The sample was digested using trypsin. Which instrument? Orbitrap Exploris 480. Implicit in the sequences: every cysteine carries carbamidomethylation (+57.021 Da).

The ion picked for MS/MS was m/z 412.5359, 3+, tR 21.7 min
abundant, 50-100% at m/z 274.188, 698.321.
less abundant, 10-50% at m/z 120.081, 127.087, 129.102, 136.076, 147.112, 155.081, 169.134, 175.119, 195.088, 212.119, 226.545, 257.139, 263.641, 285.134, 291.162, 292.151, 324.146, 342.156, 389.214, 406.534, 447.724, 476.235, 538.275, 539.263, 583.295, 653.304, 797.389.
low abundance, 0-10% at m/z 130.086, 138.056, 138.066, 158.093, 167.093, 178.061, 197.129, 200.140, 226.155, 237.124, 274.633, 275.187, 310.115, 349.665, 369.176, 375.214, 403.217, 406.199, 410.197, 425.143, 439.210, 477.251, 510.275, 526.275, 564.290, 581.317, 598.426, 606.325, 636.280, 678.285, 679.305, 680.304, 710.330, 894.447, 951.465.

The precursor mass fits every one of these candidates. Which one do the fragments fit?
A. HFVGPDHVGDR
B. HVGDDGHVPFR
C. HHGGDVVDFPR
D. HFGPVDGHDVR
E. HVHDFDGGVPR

D = HFGPVDGHDVR. b and y ions matched: 10 for A, 1 for B, 3 for C, 20 for D and 2 for E.

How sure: 0.99
Ions assigned: 274.19 y2, 698.32 y6, 120.08 imm F, 342.16 b3, 257.14 a2, 285.13 b2, 583.30 y5, 175.12 y1, 155.08 int. GP, 389.21 y3, 263.64 y4++, 292.15 y5++, 797.39 y7, 127.09 int. GP-CO, 653.30 b6, 169.13 int. PV-CO, 476.24 y9++, 538.28 b5, 447.72 y8++, 406.53 precursor-H2O+++, 324.15 b3-H2O, 195.09 int. GH, 526.28 y4, 310.12 int. DGH, 439.21 b4, 349.67 y6++, 197.13 int. PV, 158.09 y1-NH3, 167.09 int. GH-CO, 425.14 int. DGHD, 369.18 int. GPVD, 710.33 b7, 894.45 y8, 951.47 y9